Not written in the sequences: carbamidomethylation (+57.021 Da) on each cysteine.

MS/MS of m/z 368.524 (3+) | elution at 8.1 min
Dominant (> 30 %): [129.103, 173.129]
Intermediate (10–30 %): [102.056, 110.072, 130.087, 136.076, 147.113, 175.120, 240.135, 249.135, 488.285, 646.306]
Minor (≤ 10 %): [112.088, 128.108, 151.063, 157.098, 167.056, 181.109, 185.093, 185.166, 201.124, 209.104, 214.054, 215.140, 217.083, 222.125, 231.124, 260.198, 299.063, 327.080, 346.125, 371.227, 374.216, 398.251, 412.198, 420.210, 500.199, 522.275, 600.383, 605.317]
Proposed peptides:
- SLEKPEGSEK: high, 90%
Modifications: none; Monoisotopic mass: 1102.5506 Da; Intensity explained: 57%; Bond coverage: 4 of 9; Taxon: Homo sapiens; Observed mass: 1102.550 Da
Matched peaks:
- 147.113: y1+
- 420.210: y4+
- 646.306: y6+
- 201.124: b2+
- 129.103: y1-H2O+
- 130.087: y1-NH3+
- 173.129: a2+
- 371.227: internal LEK
- 500.199: internal PEGSE
- 102.056: Imm-E

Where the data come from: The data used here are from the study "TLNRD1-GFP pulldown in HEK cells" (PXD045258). The sample analysed here came from Homo sapiens. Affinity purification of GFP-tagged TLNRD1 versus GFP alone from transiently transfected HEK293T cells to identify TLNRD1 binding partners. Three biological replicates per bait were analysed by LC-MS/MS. Conditions of this sample: strain: HEK293T; material: cell lysate; genotype: transient expression of GFP-TLNRD1; treatment: GFP-TLNRD1 bait; medium: DMEM with 10% fetal bovine serum; extract: GFP-Trap pulldown. The digest was prepared with trypsin. Instrument and fragmentation method: Orbitrap Fusion Lumos, HCD.